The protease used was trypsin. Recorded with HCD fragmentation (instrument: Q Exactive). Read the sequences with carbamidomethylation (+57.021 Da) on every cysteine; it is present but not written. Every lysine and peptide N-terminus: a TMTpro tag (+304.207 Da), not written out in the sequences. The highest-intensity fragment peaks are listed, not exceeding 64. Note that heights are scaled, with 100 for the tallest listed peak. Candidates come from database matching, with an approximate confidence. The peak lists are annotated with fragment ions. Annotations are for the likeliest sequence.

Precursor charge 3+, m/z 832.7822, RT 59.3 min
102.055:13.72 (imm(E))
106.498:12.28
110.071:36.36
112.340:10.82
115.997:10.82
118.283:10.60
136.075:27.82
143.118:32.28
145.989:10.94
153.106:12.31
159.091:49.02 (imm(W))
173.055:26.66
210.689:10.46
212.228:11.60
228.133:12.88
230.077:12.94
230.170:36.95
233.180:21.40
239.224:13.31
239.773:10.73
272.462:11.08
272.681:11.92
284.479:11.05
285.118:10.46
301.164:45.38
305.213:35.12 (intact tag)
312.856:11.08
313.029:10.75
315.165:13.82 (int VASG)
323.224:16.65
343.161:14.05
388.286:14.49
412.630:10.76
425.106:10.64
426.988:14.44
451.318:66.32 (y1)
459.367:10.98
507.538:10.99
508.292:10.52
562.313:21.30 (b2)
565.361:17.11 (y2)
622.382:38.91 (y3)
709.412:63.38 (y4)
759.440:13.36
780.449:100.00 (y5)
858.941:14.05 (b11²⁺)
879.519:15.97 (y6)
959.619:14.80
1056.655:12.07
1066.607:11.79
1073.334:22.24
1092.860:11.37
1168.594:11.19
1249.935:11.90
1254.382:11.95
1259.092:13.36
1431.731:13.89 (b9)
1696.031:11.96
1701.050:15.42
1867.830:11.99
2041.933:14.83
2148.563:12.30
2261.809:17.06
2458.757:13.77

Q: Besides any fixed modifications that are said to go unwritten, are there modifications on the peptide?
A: Negative.

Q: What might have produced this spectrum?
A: QEVRQEVEEWVASGNK, confident, 99%

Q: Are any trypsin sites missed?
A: 1; cleavage was missed after R4.